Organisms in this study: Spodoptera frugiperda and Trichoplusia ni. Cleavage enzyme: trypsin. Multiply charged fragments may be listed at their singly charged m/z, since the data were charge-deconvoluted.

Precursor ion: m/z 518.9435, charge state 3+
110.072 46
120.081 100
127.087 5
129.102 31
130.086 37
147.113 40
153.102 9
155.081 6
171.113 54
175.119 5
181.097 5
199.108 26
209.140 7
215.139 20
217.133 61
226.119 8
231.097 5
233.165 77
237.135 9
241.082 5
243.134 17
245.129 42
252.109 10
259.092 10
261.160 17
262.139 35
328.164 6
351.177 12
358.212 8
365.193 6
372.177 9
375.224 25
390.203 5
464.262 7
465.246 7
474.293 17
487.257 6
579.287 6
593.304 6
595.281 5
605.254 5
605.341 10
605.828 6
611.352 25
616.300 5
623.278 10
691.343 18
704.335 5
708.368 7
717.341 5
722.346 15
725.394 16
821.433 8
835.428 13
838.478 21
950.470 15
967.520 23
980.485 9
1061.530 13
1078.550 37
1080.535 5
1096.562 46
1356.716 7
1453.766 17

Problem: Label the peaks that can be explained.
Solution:
- y1+ +K, 147.113
- y2+ +D, 262.139
- y3+ +L, 375.224
- y4+ +V, 474.293
- y5+ +H, 611.352
- y6+ +N, 725.394
- y7+ +L, 838.478
- y8+ +E, 967.520
- y9+ +E, 1096.562
- y11+ +FI, 1356.716
- y12+ +P, 1453.766
- b2+ +TP, 199.108
- b6+, 717.341
- y1-H2O+, 129.102
- y1-NH3+, 130.086
- y6-NH3+, 708.368
- y9-H2O+, 1078.550
- b2-H2O+, 181.097
- b3-H2O+, 328.164
- a2+, 171.113
- internal HV-CO, 209.140
- internal IE-CO, 215.139
- internal PF-CO, 217.133
- internal EE-CO, 231.097
- internal FI-CO, 233.165
- internal HV, 237.135
- internal EE-H2O, 241.082
- internal IE, 243.134
- internal PF, 245.129
- internal NH, 252.109
- internal EE, 259.092
- internal FI, 261.160
- internal NHV, 351.177
- internal PFI, 358.212
- internal LNH, 365.193
- internal IEE, 372.177
- internal FIE, 390.203
- internal LNHV, 464.262
- internal HVLD, 465.246
- internal PFIE, 487.257
- internal PFIEE, 616.300
- Imm-H, 110.072
- Imm-F, 120.081

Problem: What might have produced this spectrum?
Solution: TPFIEELNHVLDK
Est. probability: 99%

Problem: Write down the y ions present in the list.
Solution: y1, y2, y3, y4, y5, y6, y7, y8, y9, y11 and y12.

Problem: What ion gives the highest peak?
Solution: Identity of m/z 120.081: Imm-F - the immonium ion of phenylalanine.

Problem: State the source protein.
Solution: LOW QUALITY PROTEIN: DENN domain-containing protein 5B (LOC118263465, A0A9R0EAU6, Spodoptera frugiperda), residues 397 to 409 (not unique: other genes encoding it, 2).

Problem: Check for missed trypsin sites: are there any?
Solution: None.